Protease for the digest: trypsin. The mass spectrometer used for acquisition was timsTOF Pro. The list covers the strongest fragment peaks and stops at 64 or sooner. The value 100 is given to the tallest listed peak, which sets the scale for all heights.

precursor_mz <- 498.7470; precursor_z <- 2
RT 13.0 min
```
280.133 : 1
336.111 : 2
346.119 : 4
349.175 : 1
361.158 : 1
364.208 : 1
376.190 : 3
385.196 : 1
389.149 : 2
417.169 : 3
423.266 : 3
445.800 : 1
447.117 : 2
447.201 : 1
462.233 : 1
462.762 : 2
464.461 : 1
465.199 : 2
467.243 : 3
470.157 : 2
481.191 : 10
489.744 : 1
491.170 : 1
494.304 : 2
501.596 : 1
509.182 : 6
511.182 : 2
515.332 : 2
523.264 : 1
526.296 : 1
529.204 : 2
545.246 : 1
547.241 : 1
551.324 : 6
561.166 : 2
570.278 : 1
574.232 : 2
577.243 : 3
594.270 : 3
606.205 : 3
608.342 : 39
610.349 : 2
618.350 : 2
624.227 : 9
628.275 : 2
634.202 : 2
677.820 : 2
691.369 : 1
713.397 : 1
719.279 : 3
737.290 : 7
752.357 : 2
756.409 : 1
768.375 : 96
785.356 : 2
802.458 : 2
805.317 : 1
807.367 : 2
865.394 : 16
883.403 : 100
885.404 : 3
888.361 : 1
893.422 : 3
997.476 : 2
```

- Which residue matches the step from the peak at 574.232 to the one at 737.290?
  The spacing of 163.058 matches tyrosine (Y), whose residue mass is 163.063.

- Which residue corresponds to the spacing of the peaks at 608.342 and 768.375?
  Gap of 160.033 observed, consistent with residue mass 160.031 for cysteine (C) with carbamidomethylation.

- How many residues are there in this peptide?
  Number of residues: 9.

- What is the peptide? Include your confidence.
  LDC(cam)GGAYIK
Confidence: 0.99

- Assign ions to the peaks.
  423.266 -> y3, 494.304 -> y4, 551.324 -> y5, 608.342 -> y6, 768.375 -> y7, 883.403 -> y8, 389.149 -> b3, 574.232 -> b6, 737.290 -> b7, 865.394 -> y8-H2O, 719.279 -> b7-H2O, 361.158 -> a3, 489.744 -> parent-H2O(2+), 346.119 -> internal C(cam)GGA

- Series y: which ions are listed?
  y3, y4, y5, y6, y7 and y8.

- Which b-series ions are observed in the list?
  b3, b6 and b7.